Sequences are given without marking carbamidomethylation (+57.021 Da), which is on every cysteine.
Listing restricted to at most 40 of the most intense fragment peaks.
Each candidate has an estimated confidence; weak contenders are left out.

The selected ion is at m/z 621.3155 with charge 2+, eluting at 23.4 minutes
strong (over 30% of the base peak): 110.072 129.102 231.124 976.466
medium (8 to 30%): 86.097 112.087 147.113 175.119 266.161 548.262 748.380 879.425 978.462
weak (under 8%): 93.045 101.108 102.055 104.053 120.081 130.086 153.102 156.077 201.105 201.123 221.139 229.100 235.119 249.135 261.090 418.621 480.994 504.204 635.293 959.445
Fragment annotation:
* 175.119 = y1 +R
* 548.262 = y4 +NQM
* 635.293 = y5 +S
* 748.380 = y6 +L
* 879.425 = y7 +M
* 976.466 = y8 +P
* 266.161 = b2 +KH
* 959.445 = y8-NH3
* 249.135 = b2-NH3
* 101.108 = a1
* 201.105 = int. PM-CO
* 201.123 = int. LS
* 229.100 = int. PM
* 235.119 = int. HP
* 86.097 = imm. L/I
* 104.053 = imm. M
* 110.072 = imm. H
* 112.087 = imm. R-NH3
Proposed sequence: KHPMLSNQMR
Confidence in the match: very high, 99%
Other possibilities: nothing close
Modified residues: none
Formula: C51H88N18O14S2
Theoretical neutral mass: 1240.6169 Da
Matched intensity: 59%
Bonds covered: 6 of 9
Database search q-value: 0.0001

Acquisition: The sample was obtained from Arabidopsis thaliana. Conditions of this sample: strain: Col-0; material: roots; treatment: naphthyl acetic acid; dose: 5 µM; time: 3 days after treatment (17 days growth); medium: 0.3x Murashige and Skoog, 1% sucrose, liquid; extract: anti-GFP co-immunoprecipitation of crosslinked microsomes. Protease: trypsin. Data were collected on Q Exactive.